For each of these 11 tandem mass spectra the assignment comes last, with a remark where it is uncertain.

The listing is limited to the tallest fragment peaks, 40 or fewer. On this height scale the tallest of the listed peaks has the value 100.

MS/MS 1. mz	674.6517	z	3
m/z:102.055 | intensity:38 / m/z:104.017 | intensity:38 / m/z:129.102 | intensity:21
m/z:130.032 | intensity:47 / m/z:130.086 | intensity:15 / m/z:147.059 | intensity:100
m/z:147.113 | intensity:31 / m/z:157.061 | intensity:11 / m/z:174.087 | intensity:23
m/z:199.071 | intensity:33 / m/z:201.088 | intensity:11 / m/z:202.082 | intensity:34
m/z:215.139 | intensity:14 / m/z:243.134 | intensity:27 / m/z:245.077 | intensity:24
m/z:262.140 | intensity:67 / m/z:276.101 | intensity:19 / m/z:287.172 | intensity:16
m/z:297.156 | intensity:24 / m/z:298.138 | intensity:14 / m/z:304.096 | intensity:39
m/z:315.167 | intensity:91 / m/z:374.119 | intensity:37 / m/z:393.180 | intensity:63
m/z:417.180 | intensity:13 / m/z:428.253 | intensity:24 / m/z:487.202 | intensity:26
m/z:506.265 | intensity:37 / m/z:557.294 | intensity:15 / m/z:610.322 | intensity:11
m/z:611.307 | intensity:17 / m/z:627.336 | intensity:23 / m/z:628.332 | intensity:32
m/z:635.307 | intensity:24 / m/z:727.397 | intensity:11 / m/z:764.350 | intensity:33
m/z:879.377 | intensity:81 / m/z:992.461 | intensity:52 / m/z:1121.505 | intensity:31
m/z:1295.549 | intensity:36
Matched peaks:
147.113 y1+
262.140 y2+
393.180 y3+
506.265 y4+
635.307 y5+
764.350 y6+
879.377 y7+
992.461 y8+
1121.505 y9+
1295.549 y10+
202.082 b2+
315.167 b3+
428.253 b4+
557.294 b5+
628.332 b6+
727.397 b7+
129.102 y1-H2O+
130.086 y1-NH3+
297.156 b3-H2O+
298.138 b3-NH3+
610.322 b6-H2O+
611.307 b6-NH3+
174.087 a2+
287.172 a3+
201.088 internal EA
215.139 internal IE-CO
243.134 internal IE
245.077 internal DE
276.101 internal C[+71.0371]E-CO
304.096 internal C[+71.0371]E
374.119 internal DEE
417.180 internal C[+71.0371]EL
487.202 internal ELDE
102.055 imm. E
ID: NSLIEAVC[+71.0371]ELDEELMDK (prob. 0.90)
Precursor neutral mass: 2020.933 Da

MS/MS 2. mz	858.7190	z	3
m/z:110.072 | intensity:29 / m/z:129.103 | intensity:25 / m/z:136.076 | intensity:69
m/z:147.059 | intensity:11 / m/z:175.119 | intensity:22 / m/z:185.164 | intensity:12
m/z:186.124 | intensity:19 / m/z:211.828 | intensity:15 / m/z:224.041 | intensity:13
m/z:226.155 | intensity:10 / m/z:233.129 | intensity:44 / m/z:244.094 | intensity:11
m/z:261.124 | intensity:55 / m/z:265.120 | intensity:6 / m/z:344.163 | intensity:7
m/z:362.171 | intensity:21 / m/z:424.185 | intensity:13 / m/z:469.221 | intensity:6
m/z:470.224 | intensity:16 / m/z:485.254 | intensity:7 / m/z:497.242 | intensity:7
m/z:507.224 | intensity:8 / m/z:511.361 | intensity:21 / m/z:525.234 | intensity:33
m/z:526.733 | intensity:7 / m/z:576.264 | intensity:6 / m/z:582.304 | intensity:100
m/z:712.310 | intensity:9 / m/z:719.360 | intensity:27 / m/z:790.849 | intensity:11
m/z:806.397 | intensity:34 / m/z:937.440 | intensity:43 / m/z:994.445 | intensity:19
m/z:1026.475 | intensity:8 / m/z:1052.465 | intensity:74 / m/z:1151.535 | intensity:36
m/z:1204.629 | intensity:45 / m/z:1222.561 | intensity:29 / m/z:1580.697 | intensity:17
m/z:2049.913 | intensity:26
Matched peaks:
175.119 y1+
485.254 y3+
582.304 y4+
719.360 y5+
806.397 y6+
937.440 y7+
469.221 y7++
1052.465 y8+
526.733 y8++
1151.535 y9+
576.264 y9++
1222.561 y10+
1580.697 y13+
790.849 y13++
2049.913 y17+
261.124 b2+
424.185 b3+
525.234 b4+
994.445 b8+
712.310 b12++
507.224 b4-H2O+
233.129 a2+
497.242 a4+
226.155 internal PK
265.120 internal YT
344.163 internal PYT-H2O
362.171 internal PYT
470.224 internal PKED
110.072 imm. H
136.076 imm. Y
ID: YPYTPKEDPSC[+71.0371]AVDMSHPFYR (prob. 0.90)
Precursor neutral mass: 2573.135 Da

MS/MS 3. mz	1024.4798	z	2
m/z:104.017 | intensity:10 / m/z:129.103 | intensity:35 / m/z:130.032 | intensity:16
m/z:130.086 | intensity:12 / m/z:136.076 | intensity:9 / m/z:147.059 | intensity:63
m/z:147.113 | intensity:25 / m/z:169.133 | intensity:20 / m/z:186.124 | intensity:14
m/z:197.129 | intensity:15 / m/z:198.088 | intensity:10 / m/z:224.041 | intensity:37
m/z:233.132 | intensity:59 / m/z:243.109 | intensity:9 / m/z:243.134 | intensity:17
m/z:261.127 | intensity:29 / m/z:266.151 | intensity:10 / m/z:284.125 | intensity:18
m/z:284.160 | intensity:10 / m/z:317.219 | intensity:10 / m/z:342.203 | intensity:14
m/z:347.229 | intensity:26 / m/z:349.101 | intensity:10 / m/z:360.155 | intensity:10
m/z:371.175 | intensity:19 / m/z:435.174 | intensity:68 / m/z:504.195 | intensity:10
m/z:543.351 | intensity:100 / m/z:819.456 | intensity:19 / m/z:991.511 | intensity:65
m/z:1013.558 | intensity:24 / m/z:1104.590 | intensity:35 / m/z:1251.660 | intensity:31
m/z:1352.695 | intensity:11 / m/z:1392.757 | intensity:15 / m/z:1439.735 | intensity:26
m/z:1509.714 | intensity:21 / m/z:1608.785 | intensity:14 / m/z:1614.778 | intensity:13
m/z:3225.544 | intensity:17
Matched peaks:
147.113 y1+
347.229 y3+
543.351 y5+
819.456 y7+
991.511 y9+
1104.590 y10+
1251.660 y11+
1352.695 y12+
1439.735 y13+
261.127 b2+
435.174 b3+
129.103 y1-H2O+
130.086 y1-NH3+
197.129 b2-CH4SO+
371.175 b3-CH4SO+
233.132 a2+
266.151 internal PVS-H2O
284.160 internal PVS
349.101 internal C[+71.0371]C[+71.0371]
ID: M[+15.9949]LC[+71.0371]C[+71.0371]STFLGDFEPVSIK (prob. 0.90)
Precursor neutral mass: 2046.945 Da

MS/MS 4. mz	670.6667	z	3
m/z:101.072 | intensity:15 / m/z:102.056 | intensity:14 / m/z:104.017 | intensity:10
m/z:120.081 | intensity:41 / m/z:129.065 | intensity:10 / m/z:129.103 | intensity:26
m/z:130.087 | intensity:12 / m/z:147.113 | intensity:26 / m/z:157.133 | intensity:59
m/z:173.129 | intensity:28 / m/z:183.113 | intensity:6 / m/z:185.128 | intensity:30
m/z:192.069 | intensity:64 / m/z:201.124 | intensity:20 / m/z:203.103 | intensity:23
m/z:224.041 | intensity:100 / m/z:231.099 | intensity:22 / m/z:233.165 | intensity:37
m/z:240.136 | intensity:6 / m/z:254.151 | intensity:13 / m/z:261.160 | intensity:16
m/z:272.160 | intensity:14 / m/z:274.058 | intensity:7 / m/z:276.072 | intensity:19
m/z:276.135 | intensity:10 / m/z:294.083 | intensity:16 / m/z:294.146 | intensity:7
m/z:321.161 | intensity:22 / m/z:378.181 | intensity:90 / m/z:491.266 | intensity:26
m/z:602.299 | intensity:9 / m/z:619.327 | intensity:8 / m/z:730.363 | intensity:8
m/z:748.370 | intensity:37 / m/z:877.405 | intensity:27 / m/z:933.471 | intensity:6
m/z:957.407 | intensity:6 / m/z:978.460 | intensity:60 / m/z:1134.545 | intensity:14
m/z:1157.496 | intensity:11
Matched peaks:
147.113 y1+
321.161 y2+
378.181 y3+
491.266 y4+
619.327 y5+
748.370 y6+
877.405 y7+
978.460 y8+
1134.545 y10+
261.160 b2+
933.471 b9+
129.103 y1-H2O+
130.087 y1-NH3+
602.299 y5-NH3+
730.363 y6-H2O+
233.165 a2+
173.129 internal SL-CO
183.113 internal SL-H2O
201.124 internal SL
203.103 internal TE-CO
231.099 internal TE
276.135 internal FQ
101.072 imm. Q
102.056 imm. E
120.081 imm. F
ID: IFQGTESLGVTEEQIGC[+71.0371]K (prob. 0.90)
Precursor neutral mass: 2008.978 Da

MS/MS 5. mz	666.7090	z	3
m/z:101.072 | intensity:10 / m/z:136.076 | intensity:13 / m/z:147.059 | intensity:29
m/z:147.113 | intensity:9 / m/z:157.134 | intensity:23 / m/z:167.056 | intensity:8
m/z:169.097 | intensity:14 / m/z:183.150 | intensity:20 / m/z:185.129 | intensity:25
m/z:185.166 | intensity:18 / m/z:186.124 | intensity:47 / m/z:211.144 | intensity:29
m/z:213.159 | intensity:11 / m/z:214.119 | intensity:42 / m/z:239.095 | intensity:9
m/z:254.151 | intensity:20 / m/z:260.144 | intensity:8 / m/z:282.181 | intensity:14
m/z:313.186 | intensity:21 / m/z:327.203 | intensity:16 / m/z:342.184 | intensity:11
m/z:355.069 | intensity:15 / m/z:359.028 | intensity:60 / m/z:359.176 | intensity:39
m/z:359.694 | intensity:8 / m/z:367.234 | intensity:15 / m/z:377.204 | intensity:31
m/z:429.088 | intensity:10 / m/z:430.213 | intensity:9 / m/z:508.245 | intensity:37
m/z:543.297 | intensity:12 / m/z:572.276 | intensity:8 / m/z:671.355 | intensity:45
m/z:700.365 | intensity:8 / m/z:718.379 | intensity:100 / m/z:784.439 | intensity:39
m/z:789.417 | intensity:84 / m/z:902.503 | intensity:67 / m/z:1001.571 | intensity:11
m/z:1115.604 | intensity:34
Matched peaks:
147.113 y1+
377.204 y3+
508.245 y4+
718.379 y6+
359.694 y6++
789.417 y7+
902.503 y8+
1001.571 y9+
1115.604 y10+
185.129 b2+
359.176 b3+
543.297 b5+
671.355 b6+
784.439 b7+
700.365 y6-H2O+
157.134 a2+
169.097 internal AP
183.150 internal PI-CO
185.166 internal LV-CO
186.124 internal VN-CO
211.144 internal PI
213.159 internal LV
214.119 internal VN
282.181 internal IAP
313.186 internal LAQ
327.203 internal LVN
342.184 internal PIM
430.213 internal AC[+71.0371]LA
572.276 internal PIMTE
101.072 imm. Q
ID: IAC[+71.0371]LAQLVNVIAPIMTEK (prob. 0.90)
Precursor neutral mass: 1997.105 Da

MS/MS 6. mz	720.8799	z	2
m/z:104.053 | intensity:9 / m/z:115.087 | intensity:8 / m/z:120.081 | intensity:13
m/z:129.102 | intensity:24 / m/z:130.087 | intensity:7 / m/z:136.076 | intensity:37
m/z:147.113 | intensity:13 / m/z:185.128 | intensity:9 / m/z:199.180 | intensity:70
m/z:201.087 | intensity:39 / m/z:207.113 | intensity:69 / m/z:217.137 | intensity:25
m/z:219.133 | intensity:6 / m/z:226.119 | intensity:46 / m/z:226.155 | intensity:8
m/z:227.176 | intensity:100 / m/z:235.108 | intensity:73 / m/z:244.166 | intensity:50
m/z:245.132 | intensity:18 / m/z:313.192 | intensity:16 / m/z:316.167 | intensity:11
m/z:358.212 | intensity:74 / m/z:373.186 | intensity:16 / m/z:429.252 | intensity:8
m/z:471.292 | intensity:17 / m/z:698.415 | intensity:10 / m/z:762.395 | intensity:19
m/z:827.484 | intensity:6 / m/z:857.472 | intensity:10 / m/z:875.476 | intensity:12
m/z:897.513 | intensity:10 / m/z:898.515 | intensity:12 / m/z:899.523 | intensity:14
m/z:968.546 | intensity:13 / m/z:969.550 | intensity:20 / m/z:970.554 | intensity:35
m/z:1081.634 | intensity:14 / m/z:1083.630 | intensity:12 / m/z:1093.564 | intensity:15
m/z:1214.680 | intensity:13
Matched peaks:
1093.564 y9+
235.108 b2+
201.087 y2-H2O+
207.113 a2+
373.186 internal PQF
762.395 internal PQFFNK
120.081 imm. F
136.076 imm. Y
ID: AYLPQFFNKIEA (prob. 0.55)
Precursor neutral mass: 1439.745 Da

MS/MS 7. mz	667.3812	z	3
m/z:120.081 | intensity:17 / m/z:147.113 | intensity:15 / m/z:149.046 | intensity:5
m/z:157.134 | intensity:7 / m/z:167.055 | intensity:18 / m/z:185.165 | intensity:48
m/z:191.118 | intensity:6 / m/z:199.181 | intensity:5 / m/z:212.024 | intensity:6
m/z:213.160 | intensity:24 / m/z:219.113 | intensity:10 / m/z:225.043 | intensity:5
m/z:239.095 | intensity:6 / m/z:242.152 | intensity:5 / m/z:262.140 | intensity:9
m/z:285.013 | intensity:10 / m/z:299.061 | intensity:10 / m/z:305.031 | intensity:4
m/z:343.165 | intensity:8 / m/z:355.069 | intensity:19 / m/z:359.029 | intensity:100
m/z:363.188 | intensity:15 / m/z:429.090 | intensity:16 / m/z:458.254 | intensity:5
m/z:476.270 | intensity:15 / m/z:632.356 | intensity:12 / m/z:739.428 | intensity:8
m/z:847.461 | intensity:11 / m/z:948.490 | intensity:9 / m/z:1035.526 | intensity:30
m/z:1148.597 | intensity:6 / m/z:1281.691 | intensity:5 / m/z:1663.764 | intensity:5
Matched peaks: -
ID: no reliable match
Precursor neutral mass: 1999.122 Da

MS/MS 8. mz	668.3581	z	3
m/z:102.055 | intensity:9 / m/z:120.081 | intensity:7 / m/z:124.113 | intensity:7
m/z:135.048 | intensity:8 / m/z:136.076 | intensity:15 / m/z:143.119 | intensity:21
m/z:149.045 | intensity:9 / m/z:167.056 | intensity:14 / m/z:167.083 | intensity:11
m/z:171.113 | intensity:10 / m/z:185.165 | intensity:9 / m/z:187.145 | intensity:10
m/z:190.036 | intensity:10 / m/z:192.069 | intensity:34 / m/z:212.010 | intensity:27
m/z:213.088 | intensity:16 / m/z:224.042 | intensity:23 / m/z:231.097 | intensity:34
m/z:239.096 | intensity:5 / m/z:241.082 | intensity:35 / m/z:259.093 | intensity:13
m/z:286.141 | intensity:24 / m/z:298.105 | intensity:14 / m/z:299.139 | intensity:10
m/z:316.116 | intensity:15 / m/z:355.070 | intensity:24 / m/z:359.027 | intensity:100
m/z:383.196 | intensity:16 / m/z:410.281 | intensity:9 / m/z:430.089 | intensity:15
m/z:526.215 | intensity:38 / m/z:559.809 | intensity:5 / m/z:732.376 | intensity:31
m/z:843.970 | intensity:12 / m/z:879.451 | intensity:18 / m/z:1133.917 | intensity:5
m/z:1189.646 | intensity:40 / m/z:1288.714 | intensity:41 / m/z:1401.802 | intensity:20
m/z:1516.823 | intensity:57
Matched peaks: -
ID: no reliable match
Precursor neutral mass: 2002.052 Da

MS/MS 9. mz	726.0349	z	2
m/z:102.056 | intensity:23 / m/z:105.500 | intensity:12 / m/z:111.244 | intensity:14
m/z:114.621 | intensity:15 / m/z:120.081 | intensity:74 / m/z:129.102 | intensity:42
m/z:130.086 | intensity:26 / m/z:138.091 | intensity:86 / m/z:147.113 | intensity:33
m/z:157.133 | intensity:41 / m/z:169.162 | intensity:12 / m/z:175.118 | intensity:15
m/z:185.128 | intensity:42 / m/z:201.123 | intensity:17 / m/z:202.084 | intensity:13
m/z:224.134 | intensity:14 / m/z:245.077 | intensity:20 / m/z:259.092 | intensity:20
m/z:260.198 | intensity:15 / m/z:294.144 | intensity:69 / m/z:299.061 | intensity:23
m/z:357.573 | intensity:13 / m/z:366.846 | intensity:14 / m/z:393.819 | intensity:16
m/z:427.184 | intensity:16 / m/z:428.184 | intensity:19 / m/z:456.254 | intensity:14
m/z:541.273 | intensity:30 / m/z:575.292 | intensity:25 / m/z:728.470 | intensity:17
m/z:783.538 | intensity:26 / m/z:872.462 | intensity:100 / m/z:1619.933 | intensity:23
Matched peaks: -
ID: no confident match
Precursor neutral mass: 1450.055 Da

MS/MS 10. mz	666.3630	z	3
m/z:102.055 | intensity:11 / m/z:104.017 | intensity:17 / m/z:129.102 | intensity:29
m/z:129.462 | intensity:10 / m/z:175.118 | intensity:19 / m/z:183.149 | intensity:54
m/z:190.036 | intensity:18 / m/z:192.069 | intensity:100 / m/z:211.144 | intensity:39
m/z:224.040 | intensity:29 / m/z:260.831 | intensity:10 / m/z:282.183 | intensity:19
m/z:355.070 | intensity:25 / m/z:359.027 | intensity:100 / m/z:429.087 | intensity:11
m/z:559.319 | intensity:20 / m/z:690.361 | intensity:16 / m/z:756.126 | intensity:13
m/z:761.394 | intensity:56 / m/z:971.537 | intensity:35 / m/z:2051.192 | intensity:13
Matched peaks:
175.118 y1+
559.319 y5+
690.361 y6+
761.394 y7+
971.537 y9+
282.183 b3-NH3+
102.055 imm. E
ID: AKVVEAEAEVPLAMAEALR (prob. 0.90)
Mods: none
Explained intensity: 27%
Precursor neutral mass: 1996.067 Da

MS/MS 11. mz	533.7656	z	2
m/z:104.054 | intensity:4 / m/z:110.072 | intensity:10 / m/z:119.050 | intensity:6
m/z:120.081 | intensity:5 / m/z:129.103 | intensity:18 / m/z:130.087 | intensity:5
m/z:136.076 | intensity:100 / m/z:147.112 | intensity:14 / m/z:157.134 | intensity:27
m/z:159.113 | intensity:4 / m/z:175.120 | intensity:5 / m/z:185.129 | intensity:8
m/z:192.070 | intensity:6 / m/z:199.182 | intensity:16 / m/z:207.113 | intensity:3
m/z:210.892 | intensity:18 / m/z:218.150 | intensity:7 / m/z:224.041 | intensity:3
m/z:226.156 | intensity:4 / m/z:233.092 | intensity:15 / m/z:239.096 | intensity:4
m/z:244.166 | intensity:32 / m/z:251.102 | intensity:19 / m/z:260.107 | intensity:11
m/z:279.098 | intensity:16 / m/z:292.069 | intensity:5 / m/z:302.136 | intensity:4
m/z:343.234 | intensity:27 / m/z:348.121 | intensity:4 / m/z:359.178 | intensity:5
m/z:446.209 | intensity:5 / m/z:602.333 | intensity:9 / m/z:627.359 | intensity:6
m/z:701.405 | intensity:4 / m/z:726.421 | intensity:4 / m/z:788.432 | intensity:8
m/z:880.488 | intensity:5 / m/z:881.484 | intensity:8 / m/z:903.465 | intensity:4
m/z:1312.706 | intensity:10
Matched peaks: -
ID: not identified
Precursor neutral mass: 1065.517 Da

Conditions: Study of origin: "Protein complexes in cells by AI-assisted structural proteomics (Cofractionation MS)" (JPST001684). Sample organism: Bacillus subtilis subsp. subtilis str. 168. Enzymatic digestion was performed using trypsin. Spectrometer: Q Exactive.